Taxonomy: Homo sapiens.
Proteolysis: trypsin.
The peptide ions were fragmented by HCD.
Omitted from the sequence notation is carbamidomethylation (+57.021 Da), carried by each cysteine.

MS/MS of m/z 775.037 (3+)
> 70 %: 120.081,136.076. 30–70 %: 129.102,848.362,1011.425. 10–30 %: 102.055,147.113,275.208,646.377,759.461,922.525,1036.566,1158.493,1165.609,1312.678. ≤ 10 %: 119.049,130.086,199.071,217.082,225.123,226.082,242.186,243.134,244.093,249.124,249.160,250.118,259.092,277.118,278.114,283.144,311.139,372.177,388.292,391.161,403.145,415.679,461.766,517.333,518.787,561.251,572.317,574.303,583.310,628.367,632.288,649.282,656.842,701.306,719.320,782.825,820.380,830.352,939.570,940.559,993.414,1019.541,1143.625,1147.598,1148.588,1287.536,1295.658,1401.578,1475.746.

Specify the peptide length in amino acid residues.
Length: 19 residues.

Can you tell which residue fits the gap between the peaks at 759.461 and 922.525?
The two peaks differ by 163.064; this matches tyrosine (Y), residue mass 163.063.

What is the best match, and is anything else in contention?
* KTSEDASEYFENYIEELKK, high, 99%

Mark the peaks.
136.076 [imm. Y]; 120.081 [imm. F]; 129.102 [y1-H2O]; 848.362 [b8]; 1011.425 [b9]; 759.461 [y6]; 1036.566 [y8]; 646.377 [y5]; 1165.609 [y9]; 922.525 [y7]; 102.055 [imm. E]; 147.113 [y1]; 1312.678 [y10]; 1158.493 [b10]; 275.208 [y2]; 277.118 [internal FE]; 517.333 [y4]; 632.288 [b6]; 130.086 [y1-NH3]; 372.177 [internal IEE]; 388.292 [y3]; 830.352 [b8-H2O]; 1148.588 [y9-NH3]; 993.414 [b9-H2O]; 1287.536 [b11]; 719.320 [b7]; 243.134 [internal IE]; 1401.578 [b12]; 242.186 [internal LK]; 283.144 [internal YF-CO]; 1019.541 [y8-NH3]; 244.093 [internal EN]; 250.118 [internal NY-CO]; 561.251 [b5]; 199.071 [internal SE-H2O]; 249.124 [internal FE-CO]; 278.114 [internal NY]; 656.842 [y10^2]; 1147.598 [y9-H2O]; 628.367 [y5-H2O]; 518.787 [y8^2]; 1475.746 [y11]; 217.082 [internal SE]; 311.139 [internal YF]; 782.825 [b13^2]; 226.082 [internal EN-H2O]; 391.161 [internal FEN]; 574.303 [y9-H2O^2]; 225.123 [internal IE-H2O]; 259.092 [internal EE]; 461.766 [y7^2]; 415.679 [b8-H2O^2]; 1295.658 [y10-NH3]; 583.310 [y9^2]; 403.145 [internal SEDA]